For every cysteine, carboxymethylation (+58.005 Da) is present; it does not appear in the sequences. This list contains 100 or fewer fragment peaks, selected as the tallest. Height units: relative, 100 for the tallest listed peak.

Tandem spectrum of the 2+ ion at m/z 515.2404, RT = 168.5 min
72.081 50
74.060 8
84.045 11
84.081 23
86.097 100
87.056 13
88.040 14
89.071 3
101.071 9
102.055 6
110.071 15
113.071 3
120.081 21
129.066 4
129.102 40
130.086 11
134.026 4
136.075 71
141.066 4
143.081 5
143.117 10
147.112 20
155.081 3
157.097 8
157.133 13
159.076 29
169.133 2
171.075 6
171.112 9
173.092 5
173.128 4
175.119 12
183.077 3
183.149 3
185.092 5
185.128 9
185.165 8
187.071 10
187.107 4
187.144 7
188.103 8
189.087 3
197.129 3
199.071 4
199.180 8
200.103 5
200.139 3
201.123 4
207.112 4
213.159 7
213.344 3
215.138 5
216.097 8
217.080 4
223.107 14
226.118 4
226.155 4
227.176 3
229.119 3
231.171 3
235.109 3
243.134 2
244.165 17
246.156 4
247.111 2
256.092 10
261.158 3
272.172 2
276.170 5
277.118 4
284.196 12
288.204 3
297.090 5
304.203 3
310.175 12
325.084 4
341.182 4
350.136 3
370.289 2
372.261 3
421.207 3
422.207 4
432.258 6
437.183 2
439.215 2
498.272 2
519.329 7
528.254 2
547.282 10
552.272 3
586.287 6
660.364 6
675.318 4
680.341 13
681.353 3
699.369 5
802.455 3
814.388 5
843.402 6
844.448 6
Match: DAYCFKPK
Reliability: fairly confident, 90%
Modifications: only the fixed ones
Formula: C47H68N10O14S
Theoretical neutral mass: 1028.4637 Da
Error: +2.5 ppm
Explained intensity: 34%
Cleavages seen: 6 of 7
Specificity: one end was not made by the enzyme
Order taken from the database: D1-A2
Ions assigned: 147.11 -> y_1 +K, 244.17 -> y_2 +P, 372.26 -> y_3 +K, 519.33 -> y_4 +F, 680.34 -> y_5 +C, 843.40 -> y_6 +Y, 422.21 -> y_6²⁺, 187.07 -> b_2 +DA, 350.14 -> b_3 +Y, 129.10 -> y_1-H2O, 130.09 -> y_1-NH3, 226.16 -> y_2-H2O, 88.04 -> a_1, 159.08 -> a_2, 437.18 -> CFK internal, 84.08 -> immonium K-NH3, 120.08 -> immonium F, 136.08 -> immonium Y

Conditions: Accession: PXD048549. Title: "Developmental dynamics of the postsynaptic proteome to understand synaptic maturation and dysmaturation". Organisms in this study: Callithrix jacchus and Mus musculus. Sample conditions: health: normal; time: adult; extract: postsynaptic density fraction. Protease used: trypsin. Spectra were recorded on Q Exactive HF-X using HCD fragmentation.